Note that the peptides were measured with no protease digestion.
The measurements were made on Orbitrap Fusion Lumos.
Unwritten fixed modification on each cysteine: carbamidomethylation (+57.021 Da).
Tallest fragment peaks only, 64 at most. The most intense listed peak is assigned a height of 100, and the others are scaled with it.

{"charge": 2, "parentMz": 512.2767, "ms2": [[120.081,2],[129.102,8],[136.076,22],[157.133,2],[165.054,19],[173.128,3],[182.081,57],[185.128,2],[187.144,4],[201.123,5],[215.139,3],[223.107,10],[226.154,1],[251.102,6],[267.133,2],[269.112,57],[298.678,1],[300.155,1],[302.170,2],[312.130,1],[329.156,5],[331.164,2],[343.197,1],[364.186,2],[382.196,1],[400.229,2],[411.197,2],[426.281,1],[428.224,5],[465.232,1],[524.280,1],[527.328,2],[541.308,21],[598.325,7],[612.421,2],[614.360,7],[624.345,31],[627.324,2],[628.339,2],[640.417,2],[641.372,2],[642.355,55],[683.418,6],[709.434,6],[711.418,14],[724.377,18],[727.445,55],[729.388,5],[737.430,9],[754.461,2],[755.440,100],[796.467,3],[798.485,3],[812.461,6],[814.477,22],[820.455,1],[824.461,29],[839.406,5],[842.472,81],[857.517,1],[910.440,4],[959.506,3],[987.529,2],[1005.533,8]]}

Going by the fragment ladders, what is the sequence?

The neutral mass is 1022.539 Da for the 2+ precursor at m/z 512.2767.

y ladder (C-terminus first), start = water + proton (19.018):
y1 182.081: +163.063 = Y
y2 269.112: +87.031 = S
y3 382.196: +113.084 = L/I
MH+ - last y ion: 641.35 = a gap, left open

b ions: N-terminus first, starting mass one proton (1.007):
b? 329.156: +328.149 = a gap, left open
b? 428.224: +99.068 = V
b? 541.308: +113.084 = L/I
b? 642.355: +101.047 = T
b? 755.440: +113.085 = L/I
b? 842.472: +87.032 = S
Taking water and the last b ion from MH+ leaves 163.06 = Y

Reading, N- to C-terminus: [328.149 Da]VLTLSY (unresolved stretches are given as masses). Each L may be isoleucine.

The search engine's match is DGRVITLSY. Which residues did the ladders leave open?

328.149: DGR, 328.150 by calculation
Whole peptide: calculated 1022.540 Da, measured 1022.539.

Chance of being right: 0.99
Explained peaks:
ion	m/z
imm. Y	136.076
internal LS-CO	173.128
y1	182.081
internal IT-CO	187.144
internal LS	201.123
internal IT	215.139
y2-H2O	251.102
y2	269.112
internal TLS	302.170
b3-NH3	312.130
b3	329.156
y3-H2O	364.186
y3	382.196
a4	400.229
b4-NH3	411.197
internal GRVI	426.281
b4	428.224
y4-H2O	465.232
b5-NH3	524.280
b5	541.308
a6	614.360
b6-H2O	624.345
b6	642.355
a7	727.445
b7-H2O	737.430
b7	755.440
a8	814.477
b8-H2O	824.461
b8	842.472